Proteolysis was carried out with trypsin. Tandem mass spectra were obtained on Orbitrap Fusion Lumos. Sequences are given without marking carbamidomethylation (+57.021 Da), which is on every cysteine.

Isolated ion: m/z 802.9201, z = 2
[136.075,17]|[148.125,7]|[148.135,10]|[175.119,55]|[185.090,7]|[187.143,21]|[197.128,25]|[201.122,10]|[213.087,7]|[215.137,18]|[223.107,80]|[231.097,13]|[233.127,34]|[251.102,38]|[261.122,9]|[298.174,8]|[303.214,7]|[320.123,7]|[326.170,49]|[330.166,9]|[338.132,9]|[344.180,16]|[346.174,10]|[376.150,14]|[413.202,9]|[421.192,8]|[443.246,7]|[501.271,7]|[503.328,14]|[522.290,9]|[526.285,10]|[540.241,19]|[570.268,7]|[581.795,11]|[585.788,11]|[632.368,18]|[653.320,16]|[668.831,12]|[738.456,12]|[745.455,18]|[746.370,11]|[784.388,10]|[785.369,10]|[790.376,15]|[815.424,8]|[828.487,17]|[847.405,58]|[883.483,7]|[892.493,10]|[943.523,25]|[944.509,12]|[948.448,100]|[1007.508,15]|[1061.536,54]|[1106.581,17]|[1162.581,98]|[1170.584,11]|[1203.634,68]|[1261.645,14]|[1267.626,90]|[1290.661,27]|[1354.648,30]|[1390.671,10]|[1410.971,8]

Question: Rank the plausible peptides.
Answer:
1. ITEVTLTGHISYDR: almost certain

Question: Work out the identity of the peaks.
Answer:
imm Y 136.075
y1 175.119
a2 187.143
b2-H2O 197.128
int VT 201.122
int TE-H2O 213.087
b2 215.137
int SY-CO 223.107
int TE 231.097
int SY 251.102
b3-H2O 326.170
int TEV 330.166
b3 344.180
b4 443.246
b5-H2O 526.285
y4 540.241
y10++ 581.795
y5 653.320
y13++ 746.370
y6 790.376
y7 847.405
y8 948.448
y9 1061.536
y10 1162.581
y11 1261.645
y12 1390.671

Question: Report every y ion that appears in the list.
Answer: y1, y4, y5, y6, y7, y8, y9, y10, y11, y12 and y13.

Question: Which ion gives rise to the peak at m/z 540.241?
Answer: Ion: y4. m/z: 540.241. Corresponds to the last 4 residues (SYDR), charge 1+.